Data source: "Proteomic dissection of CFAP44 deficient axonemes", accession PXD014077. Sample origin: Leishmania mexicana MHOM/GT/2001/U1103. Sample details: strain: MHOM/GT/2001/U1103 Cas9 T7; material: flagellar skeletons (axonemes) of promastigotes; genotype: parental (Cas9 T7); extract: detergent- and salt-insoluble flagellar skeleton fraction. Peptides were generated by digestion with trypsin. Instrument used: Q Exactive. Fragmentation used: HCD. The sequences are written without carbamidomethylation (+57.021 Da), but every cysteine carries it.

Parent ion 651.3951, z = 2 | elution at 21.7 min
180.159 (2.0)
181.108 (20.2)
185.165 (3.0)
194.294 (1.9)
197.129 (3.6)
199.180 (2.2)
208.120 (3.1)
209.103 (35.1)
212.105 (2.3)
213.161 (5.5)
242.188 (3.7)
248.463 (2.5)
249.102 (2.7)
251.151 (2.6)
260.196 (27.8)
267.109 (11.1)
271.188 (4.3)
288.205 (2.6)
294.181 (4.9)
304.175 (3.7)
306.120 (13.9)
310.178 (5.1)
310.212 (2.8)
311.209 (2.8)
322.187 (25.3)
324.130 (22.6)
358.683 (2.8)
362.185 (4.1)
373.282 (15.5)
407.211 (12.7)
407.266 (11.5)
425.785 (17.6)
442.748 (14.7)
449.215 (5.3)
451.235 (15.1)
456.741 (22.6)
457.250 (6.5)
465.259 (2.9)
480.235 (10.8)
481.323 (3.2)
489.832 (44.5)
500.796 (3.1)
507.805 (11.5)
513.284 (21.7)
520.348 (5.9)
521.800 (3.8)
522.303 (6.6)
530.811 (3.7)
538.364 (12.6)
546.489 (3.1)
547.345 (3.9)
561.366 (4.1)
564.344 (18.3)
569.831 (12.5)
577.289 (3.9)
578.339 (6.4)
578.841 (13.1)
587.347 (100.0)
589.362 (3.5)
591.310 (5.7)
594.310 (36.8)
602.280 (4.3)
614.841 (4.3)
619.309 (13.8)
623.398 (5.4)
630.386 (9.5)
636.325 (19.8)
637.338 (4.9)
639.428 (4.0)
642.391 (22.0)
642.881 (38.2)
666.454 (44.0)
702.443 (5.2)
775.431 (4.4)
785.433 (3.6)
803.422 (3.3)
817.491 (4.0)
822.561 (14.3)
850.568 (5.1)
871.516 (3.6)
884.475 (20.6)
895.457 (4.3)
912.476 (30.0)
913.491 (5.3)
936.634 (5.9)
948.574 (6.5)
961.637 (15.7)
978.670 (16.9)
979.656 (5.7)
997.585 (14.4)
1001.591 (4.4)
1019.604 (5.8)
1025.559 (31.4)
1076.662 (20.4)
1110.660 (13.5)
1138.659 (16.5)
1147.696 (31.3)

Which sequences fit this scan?
#1 HADRRPPVLLK [firm]

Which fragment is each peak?
  181.108 a2
  185.165 int VL-CO
  197.129 int PV
  209.103 b2
  213.161 int VL
  242.188 y2-H2O
  260.196 y2
  294.181 int PPV
  306.120 b3-H2O
  310.212 int PVL
  324.130 b3
  358.683 b6-NH3++
  373.282 y3
  407.211 b7-NH3++
  407.266 int PPVL
  456.741 b8-NH3++
  465.259 b8++
  480.235 b4
  481.323 y8-NH3++
  489.832 y8++
  513.284 b9-NH3++
  520.348 int PPVLL
  521.800 b9++
  547.345 y9++
  569.831 b10-NH3++
  578.339 b10++
  619.309 b5-NH3
  636.325 b5
  642.391 prec-H2O++
  642.881 prec-NH3++
  666.454 y6
  822.561 y7
  912.476 b8-NH3
  961.637 y8-NH3
  978.670 y8
  1025.559 b9-NH3
  1076.662 y9-NH3
  1138.659 b10-NH3
  1147.696 y10-NH3

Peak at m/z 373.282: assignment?
m/z 373.282 is labelled y3, which refers to the last 3 residues (LLK), charge 1+.